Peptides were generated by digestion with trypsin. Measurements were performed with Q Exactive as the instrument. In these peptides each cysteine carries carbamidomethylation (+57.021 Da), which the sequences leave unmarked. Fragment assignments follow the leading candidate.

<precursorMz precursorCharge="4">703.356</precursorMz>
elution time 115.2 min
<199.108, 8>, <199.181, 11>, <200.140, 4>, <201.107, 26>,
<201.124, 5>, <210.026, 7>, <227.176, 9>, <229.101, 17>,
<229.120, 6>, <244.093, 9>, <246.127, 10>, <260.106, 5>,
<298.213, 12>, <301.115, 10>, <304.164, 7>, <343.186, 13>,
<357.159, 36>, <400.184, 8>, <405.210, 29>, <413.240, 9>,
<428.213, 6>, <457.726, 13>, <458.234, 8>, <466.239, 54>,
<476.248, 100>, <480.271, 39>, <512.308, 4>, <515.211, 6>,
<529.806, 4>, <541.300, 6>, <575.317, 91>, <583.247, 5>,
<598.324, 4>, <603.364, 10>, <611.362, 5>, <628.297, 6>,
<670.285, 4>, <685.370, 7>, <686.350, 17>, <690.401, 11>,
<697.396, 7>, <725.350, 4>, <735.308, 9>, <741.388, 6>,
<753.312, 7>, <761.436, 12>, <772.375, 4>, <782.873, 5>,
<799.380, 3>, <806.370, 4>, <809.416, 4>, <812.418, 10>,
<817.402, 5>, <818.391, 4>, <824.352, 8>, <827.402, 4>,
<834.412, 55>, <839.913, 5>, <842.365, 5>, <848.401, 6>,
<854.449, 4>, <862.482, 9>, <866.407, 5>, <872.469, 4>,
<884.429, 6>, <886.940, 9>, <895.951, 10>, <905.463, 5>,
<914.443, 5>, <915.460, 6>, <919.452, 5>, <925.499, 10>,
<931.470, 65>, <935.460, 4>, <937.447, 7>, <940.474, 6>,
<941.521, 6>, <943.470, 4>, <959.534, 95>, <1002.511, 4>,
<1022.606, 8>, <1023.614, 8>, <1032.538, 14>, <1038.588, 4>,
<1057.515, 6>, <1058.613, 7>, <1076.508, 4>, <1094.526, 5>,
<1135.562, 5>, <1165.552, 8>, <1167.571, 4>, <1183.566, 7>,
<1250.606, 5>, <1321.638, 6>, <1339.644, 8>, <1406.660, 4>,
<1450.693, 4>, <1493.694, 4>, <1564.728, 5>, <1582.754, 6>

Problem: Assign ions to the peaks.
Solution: internal LI-28 (199.181), internal PM-28 (201.107), internal ID-28 (201.124), internal LI (227.176), internal PM (229.101), internal ID (229.120), internal DQ (244.093), internal MQ (260.106), b3 (298.213), internal DQG (301.115), y2 (304.164), y6-18^2 (343.186), internal PMQ (357.159), internal DQGV (400.184), y3 (405.210), b4 (413.240), y8-17^2 (457.726), y4-18 (458.234), y8^2 (466.239), y4 (476.248), b5 (541.300), y5 (575.317), b6 (598.324), y6-18 (685.370), y6-17 (686.350), b7 (697.396), b8 (812.418), y7 (834.412), b17-18^2 (895.951), y8-17 (914.443), b9 (925.499), y8 (931.470), b18^2 (940.474), y9 (1002.511), b10 (1038.588), y19^2 (1057.515), y21^2 (1135.562), y13 (1406.660)

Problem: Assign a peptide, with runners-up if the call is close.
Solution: ALIDQGVDIITQHTDSTAPMQVATER
Estimated probability: 99%

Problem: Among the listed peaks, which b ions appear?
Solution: b3, b4, b5, b6, b7, b8, b9, b10 and b18.